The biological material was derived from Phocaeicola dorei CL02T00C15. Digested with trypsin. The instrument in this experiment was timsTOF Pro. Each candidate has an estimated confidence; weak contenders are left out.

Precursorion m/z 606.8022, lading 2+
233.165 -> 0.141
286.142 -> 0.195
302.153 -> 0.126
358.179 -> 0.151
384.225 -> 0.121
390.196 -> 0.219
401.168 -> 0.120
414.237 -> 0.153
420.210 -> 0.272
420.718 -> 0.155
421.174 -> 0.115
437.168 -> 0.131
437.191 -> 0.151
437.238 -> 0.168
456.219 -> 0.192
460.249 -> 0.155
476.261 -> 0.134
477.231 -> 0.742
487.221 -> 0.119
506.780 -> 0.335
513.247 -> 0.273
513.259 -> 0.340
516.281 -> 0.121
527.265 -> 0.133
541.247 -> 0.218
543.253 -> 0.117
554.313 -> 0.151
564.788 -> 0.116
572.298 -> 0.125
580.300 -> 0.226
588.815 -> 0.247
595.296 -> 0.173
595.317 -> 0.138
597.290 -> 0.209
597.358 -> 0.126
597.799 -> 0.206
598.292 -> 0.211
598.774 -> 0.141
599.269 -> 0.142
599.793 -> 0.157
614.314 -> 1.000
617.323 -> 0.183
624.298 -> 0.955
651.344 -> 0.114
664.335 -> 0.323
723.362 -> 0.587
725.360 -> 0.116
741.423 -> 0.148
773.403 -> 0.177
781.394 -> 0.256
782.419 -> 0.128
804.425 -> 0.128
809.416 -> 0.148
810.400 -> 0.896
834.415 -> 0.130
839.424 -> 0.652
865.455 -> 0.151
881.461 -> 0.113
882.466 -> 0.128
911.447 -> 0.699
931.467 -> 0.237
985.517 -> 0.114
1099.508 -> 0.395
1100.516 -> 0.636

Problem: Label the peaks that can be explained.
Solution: 390.196: y4 | 477.231: y5 | 624.298: y6 | 723.362: y7 | 810.400: y8 | 911.447: y9 | 1099.508: y11 | 302.153: b3 | 541.247: y11-H2O^2 | 597.799: p-H2O^2 | 598.292: p-NH3^2 | 421.174: int FSAD

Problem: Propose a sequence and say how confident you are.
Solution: IGMTSVFSADGK
Estimated confidence: 0.99